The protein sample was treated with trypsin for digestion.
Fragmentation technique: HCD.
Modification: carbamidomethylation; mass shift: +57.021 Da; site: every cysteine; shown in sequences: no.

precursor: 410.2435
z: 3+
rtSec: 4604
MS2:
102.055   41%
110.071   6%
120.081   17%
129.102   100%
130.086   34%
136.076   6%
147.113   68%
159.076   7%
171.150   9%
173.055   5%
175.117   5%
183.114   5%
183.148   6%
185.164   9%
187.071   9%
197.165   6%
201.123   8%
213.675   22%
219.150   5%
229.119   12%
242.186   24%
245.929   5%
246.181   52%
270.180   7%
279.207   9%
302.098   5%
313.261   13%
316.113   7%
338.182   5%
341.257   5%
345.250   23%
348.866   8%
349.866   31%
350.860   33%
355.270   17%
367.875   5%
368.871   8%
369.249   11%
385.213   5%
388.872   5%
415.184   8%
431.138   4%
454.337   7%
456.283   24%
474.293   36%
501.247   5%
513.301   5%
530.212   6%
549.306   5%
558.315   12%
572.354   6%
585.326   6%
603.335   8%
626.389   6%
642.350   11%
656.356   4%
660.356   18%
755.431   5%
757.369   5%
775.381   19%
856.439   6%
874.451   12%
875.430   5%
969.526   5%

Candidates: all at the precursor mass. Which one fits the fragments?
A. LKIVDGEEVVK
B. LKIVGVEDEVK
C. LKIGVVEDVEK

Choose A, LKIVDGEEVVK.

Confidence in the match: 0.99
Interpreted peaks: y1 at 147.113; y2 at 246.181; y3 at 345.250; y4 at 474.293; y5 at 603.335; y6 at 660.356; y7 at 775.381; y8 at 874.451; y10^2+ at 558.315; b2 at 242.186; b3 at 355.270; b4 at 454.337; b6 at 626.389; b7 at 755.431; y1-H2O at 129.102; y1-NH3 at 130.086; y4-H2O at 456.283; y5-H2O at 585.326; y6-H2O at 642.350; y7-H2O at 757.369; y8-H2O at 856.439; y9-H2O at 969.526; GE-CO internal at 159.076; DG internal at 173.055; GE internal at 187.071; EV-CO internal at 201.123; EV internal at 229.119; DGE internal at 302.098; GEE internal at 316.113; KIV internal at 341.257; GEEV internal at 415.184; DGEE internal at 431.138; E immonium at 102.055